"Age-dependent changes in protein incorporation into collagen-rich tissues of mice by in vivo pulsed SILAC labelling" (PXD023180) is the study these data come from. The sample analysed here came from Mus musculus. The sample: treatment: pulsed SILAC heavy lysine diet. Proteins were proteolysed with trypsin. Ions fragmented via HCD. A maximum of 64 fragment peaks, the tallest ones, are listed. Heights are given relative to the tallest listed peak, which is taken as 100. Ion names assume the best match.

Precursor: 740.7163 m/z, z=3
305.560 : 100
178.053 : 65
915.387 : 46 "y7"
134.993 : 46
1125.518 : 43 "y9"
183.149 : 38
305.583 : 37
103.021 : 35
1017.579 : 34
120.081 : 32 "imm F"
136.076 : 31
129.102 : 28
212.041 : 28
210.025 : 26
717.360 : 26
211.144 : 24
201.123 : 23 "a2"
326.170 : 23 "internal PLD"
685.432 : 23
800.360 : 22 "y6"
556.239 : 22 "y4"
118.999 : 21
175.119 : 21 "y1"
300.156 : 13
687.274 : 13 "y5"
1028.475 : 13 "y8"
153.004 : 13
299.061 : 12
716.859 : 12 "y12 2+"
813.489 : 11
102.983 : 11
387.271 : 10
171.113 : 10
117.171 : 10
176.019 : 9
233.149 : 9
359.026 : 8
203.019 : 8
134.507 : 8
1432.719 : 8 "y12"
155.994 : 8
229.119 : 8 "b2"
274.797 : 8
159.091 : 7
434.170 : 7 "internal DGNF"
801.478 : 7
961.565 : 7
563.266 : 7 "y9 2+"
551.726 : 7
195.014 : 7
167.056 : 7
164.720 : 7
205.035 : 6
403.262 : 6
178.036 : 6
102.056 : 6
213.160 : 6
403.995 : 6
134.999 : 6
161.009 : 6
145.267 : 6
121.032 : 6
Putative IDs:
#1 LDGNFLKPPIPLDLMMCFR | 99%
Error: -1.5 ppm
Explained intensity: 27%
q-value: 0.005
Order not shown by the fragments: L1-D2, G3-K7, P8-I10, M16-F18